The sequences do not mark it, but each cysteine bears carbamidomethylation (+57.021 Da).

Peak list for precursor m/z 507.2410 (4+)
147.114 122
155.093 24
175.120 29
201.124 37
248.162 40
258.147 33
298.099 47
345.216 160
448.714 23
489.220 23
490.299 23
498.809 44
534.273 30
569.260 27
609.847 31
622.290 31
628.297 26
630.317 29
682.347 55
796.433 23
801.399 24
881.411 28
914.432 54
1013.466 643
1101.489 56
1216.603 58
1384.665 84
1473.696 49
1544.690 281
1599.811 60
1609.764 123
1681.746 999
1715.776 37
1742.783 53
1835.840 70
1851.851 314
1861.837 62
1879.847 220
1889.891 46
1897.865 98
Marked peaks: 147.114 (y1); 248.162 (y2); 298.099 (b2); 345.216 (y3); 1599.811 (y12); 1681.746 (b12); 1851.851 (a14); 1861.837 (b14-H2O); 1879.847 (b14)
Call: HCELCRPFFYRDPTK - 0.90
Mods: only the fixed ones | Chemical formula: C90H132N26O24S2 | Monoisotopic mass: 2024.9349 Da | Share of listed intensity explained: 48% | Cleavages seen: 5 of 14 | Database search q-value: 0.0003 | Organism: Homo sapiens

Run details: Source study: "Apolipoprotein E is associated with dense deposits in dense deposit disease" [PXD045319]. Sample: Homo sapiens. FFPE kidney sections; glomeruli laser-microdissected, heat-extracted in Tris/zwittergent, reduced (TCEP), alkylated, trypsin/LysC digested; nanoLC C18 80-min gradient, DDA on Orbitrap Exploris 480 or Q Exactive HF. Conditions of this sample: material: laser-microdissected glomeruli (FFPE kidney biopsy); clinical group: C3 glomerulonephritis. Digestion of the proteins employed trypsin.